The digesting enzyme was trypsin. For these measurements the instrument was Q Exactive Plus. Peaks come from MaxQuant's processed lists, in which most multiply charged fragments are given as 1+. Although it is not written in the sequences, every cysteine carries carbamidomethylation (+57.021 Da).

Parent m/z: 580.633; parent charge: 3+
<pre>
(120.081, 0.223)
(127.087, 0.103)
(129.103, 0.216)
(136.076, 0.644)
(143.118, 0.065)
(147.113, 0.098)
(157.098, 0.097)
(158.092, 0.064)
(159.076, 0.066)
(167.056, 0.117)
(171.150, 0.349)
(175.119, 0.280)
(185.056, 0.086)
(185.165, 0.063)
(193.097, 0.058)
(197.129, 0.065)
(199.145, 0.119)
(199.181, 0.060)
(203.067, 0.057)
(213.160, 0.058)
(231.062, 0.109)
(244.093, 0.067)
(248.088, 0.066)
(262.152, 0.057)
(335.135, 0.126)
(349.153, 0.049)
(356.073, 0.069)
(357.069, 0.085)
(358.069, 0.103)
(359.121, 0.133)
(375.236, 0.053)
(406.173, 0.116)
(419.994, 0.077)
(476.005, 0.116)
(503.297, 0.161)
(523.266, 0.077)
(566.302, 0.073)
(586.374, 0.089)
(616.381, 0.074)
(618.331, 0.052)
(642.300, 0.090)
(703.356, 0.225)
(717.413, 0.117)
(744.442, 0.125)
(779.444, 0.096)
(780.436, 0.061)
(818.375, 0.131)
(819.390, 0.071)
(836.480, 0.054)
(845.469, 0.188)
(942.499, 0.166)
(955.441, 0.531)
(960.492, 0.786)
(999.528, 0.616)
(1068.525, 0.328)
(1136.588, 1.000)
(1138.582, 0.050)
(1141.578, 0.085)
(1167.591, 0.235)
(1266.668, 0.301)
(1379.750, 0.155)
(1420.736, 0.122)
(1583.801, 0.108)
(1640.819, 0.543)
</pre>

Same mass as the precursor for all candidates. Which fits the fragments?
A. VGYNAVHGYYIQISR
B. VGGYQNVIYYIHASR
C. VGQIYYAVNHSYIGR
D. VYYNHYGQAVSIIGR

The answer is VGYNAVHGYYIQISR, option A. The b and y ions that match come to 14 for A, 6 for B, 4 for C and 2 for D.

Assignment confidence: 0.99
Labelled peaks: 175.119 = y1+, 262.152 = y2+, 375.236 = y3+, 503.297 = y4+, 616.381 = y5+, 779.444 = y6+, 942.499 = y7+, 999.528 = y8+, 1136.588 = y9+, 618.331 = y10++, 1420.736 = y12+, 1583.801 = y13+, 1640.819 = y14+, 157.098 = b2+, 158.092 = y1-NH3+, 129.103 = a2+, 335.135 = internal GYN, 349.153 = internal YNA, 406.173 = internal GYNA, 136.076 = Imm-Y